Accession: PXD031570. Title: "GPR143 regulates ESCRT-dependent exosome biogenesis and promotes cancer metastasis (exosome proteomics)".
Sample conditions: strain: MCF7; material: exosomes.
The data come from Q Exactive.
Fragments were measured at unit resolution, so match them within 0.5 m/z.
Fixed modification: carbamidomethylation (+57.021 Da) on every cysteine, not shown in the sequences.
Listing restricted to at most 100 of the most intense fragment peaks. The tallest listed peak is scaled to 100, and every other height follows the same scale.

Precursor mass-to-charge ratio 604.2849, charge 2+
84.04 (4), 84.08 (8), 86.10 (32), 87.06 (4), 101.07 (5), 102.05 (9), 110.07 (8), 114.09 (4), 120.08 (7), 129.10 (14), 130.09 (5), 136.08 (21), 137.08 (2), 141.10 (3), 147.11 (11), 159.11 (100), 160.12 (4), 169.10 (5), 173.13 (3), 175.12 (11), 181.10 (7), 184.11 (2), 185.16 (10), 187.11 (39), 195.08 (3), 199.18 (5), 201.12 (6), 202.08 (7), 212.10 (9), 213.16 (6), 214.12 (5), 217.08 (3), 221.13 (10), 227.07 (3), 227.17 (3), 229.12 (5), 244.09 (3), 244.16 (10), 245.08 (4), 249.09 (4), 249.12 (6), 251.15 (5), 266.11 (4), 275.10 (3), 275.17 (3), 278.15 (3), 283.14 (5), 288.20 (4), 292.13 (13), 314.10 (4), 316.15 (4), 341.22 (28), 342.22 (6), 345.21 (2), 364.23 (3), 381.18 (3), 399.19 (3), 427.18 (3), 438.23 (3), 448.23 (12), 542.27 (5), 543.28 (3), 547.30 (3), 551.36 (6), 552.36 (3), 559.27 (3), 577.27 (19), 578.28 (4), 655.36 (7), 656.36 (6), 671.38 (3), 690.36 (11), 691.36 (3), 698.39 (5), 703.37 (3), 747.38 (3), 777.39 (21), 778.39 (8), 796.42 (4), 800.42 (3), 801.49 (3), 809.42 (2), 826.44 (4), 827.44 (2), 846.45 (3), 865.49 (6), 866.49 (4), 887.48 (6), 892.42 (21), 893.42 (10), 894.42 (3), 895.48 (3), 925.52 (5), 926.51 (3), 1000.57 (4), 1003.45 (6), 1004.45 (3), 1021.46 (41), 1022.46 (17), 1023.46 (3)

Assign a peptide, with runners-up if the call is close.
WQNNLLPS(+79.97)R - confident, 98%

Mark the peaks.
86.10 = immonium L/I, 175.12 = y1, 244.16 = y2-H3PO4, 341.22 = y3-H3PO4, 1003.45 = y8-H2O, 1021.46 = y8, 1022.46 = y8+i

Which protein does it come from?
Small ribosomal subunit protein uS8 (RPS15A, P62244), residues 89 to 97.

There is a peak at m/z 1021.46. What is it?
The peak at m/z 1021.46 comes from y8, that is, the last 8 residues (QNNLLPSR), charge 1+.